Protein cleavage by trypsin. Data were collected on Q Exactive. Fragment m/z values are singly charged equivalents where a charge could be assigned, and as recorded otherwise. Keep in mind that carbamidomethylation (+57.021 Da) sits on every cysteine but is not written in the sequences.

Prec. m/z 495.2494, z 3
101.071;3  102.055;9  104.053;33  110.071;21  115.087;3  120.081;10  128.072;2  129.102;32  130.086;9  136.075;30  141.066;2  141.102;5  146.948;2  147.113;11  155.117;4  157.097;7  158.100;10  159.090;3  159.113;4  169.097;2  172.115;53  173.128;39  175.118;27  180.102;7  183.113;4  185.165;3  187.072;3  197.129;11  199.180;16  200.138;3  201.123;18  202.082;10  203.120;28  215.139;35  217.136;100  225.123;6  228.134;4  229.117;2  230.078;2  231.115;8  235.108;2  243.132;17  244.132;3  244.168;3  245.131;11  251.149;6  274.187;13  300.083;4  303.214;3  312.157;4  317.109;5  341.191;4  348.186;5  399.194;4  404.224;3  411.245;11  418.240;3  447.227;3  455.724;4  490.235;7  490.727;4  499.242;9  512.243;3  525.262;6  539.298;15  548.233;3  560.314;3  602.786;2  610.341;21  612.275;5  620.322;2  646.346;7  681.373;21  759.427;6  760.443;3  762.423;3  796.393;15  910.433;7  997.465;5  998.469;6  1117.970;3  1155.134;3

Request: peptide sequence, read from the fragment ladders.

The precursor at m/z 495.2494, charge 3+, has a neutral mass of 1482.726 Da.

Beginning at water plus a proton (19.018), read the y ions from the C-terminus:
y1 175.118: +156.100 = R
y2 274.187: +99.069 = V
y3 411.245: +137.058 = H
y4 539.298: +128.053 = Q
y5 610.341: +71.043 = A
y6 681.373: +71.032 = A
y7 796.393: +115.020 = D
y8 910.433: +114.040 = N
y9 997.465: +87.032 = S
Subtracting the last y ion from MH+: 486.27 = unidentified residues

Together the steps give [gap 486.27]SNDAAQHVR, with each open stretch written as its mass.

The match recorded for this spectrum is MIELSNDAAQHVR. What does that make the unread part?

- MIEL: calculated 486.251, observed 486.27
Calculated mass 1482.725 Da; observed 1482.726 Da.

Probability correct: 99%
Peak identities:
- 101.071: immonium Q
- 102.055: immonium E
- 104.053: immonium M
- 110.071: immonium H
- 175.118: y1
- 217.136: a2
- 245.131: b2
- 274.187: y2
- 317.109: int(SND)
- 341.191: y6(2+)
- 411.245: y3
- 455.724: y8(2+)
- 490.235: y9-H2O(2+)
- 490.727: y9-NH3(2+)
- 499.242: y9(2+)
- 539.298: y4
- 610.341: y5
- 681.373: y6
- 796.393: y7
- 910.433: y8
- 997.465: y9
- 998.469: y9 13C